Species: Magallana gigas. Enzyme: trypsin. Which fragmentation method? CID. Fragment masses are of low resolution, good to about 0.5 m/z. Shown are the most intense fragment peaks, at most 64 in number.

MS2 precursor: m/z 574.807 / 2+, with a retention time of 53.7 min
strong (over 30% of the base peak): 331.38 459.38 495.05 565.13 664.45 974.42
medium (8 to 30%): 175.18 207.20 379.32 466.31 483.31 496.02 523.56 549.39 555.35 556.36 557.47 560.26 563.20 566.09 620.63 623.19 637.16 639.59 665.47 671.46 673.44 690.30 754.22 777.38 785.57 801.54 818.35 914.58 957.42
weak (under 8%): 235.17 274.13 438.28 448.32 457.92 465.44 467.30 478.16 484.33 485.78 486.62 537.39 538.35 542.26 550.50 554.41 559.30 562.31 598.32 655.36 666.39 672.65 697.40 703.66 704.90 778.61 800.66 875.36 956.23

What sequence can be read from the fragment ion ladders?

The precursor's neutral mass is 1147.599 Da, given m/z 574.807 and charge 2+.

Reading from the C-terminal end, the y series starts at water plus a proton (19.018):
y1 175.18: +156.16 = R
y2 274.13: +98.95 = V
y3 331.38: +57.25 = G
y4 459.38: +128.00 = K/Q
y6 671.46: +212.08 = a gap consistent with D + P, or L/I + V
y7 785.57: +114.11 = N
y8 914.58: +129.01 = E
Gap between the last y ion and the whole peptide (MH+): 234.03 = residues left unassigned

b series, reading in from the N-terminus, initial value a proton (1.007):
b(n) 235.17: +234.16 = residues left unassigned
b(n) 478.16: +242.99 = a gap consistent with D + K/Q, or E + N, or G + W, or R + S
b(n) 690.30: +212.14 = a gap consistent with D + P, or L/I + V
b(n) 818.35: +128.05 = K/Q
b(n) 875.36: +57.01 = G
b(n) 974.42: +99.06 = V
Whole peptide (MH+, less water) minus the last b ion: 156.18 = R

Combined: [gap 234.16]EN[gap 212.14](K/Q)GVR. These steps give only the mass of each gap.

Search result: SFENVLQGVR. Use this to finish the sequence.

234.16: SF, 234.100 by calculation
212.14: VL, 212.152 by calculation
Peptide mass: 1147.599 Da (calculated).

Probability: 0.99
Peak labels:
y1	175.18
y2	274.13
y3	331.38
y4	459.38
y6	671.46
y7	785.57
y8	914.58
y8^2+	457.92
b2	235.17
b4	478.16
b6	690.30
b7	818.35
b8	875.36
b9	974.42
y5-18	554.41
y5-17	555.35
b5-18	559.30
b5-17	560.26
b6-17	673.44
b7-17	801.54
b9-17	957.42
a2	207.20